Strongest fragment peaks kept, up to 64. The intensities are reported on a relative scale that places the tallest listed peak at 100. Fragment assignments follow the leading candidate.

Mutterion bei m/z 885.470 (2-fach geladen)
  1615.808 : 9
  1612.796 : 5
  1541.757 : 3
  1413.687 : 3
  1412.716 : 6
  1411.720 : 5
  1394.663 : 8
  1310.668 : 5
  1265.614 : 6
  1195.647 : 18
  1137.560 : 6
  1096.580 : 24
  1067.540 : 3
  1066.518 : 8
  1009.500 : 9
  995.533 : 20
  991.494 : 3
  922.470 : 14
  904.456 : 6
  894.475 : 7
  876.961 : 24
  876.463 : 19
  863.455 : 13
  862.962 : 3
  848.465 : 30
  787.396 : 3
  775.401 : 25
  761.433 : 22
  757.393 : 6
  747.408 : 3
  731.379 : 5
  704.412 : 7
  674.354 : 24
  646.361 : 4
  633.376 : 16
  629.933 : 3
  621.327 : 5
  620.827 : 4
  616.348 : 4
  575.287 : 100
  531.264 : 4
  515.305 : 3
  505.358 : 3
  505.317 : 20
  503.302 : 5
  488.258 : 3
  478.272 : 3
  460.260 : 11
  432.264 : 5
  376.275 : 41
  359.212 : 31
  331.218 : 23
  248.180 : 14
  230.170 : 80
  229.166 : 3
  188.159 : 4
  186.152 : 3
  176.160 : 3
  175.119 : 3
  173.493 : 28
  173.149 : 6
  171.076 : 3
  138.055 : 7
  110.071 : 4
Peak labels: 376.275 [y1] | 505.317 [y2] | 633.376 [y3] | 704.412 [y4] | 761.433 [y5] | 848.465 [y6] | 995.533 [y7] | 1096.580 [y8] | 1195.647 [y9] | 1310.668 [y10] | 1411.720 [y11] | 359.212 [b1] | 460.260 [b2] | 575.287 [b3] | 674.354 [b4] | 775.401 [b5] | 922.470 [b6] | 1009.500 [b7] | 1066.518 [b8] | 1137.560 [b9] | 1265.614 [b10] | 1394.663 [b11] | 616.348 [y3-NH3] | 757.393 [b5-H2O] | 904.456 [b6-H2O] | 991.494 [b7-H2O] | 331.218 [a1] | 432.264 [a2] | 646.361 [a4] | 747.408 [a5] | 894.475 [a6] | 876.463 [precursor-H2O++] | 876.961 [precursor-NH3++] | 230.170 [tag ion] | 1412.716 [y11 M+1]
Interpretation: (tmt)-ETDVTFSGAQEK(tmt)
Chance of being right: 0.99
Modified residues: a TMT 6/10/11-plex tag on the N-terminus and a TMT 6/10/11-plex tag on K12; Elemental formula: C71[13C]8H126N16[15N]2O27; Calculated monoisotopic mass: 1768.9249 Da; Share of listed intensity explained: 80%; Backbone bonds with an ion: 11 of 11; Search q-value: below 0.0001; Measured neutral mass: 1768.925 Da

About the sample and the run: The sample was obtained from Sus scrofa domesticus. Conditions of this sample: strain: Large White; material: myocardial tissue. Proteolysis: trypsin. Spectra from Orbitrap Fusion, fragmentation method HCD.